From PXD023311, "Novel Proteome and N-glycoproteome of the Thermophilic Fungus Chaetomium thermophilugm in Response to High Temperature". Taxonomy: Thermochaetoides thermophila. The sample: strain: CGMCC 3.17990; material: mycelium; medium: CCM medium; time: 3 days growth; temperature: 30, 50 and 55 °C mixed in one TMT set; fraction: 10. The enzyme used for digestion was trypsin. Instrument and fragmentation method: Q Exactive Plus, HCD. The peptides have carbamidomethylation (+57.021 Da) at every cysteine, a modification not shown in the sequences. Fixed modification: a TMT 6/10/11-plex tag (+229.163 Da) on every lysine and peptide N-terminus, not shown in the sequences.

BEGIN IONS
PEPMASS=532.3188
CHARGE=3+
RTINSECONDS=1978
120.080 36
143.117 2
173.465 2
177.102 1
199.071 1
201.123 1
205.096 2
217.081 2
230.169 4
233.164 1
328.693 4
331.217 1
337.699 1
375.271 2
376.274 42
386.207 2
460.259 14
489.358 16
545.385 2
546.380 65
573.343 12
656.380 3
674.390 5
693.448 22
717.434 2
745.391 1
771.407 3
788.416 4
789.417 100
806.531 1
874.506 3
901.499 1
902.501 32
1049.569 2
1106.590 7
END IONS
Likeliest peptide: TEITDLFGIK (99%)
Calculated mass: 1593.9384 Da; Cleavages seen: 9 of 9; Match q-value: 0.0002; Protein's organism: Chaetomium thermophilum; Measured neutral mass: 1593.935 Da; Order not shown by the fragments: none
Peak annotations:
120.080,Imm-F
177.102,internal-FG-CO
199.071,internal-TD-H2O
205.096,internal-FG
217.081,internal-TD
230.169,intact tag
331.217,b1
376.274,y1
460.259,b2
489.358,y2
546.380,y3
573.343,b3
656.380,b4-H2O
674.390,b4
693.448,y4
771.407,b5-H2O
789.417,b5
806.531,y5
874.506,a6
902.501,b6
1049.569,b7
1106.590,b8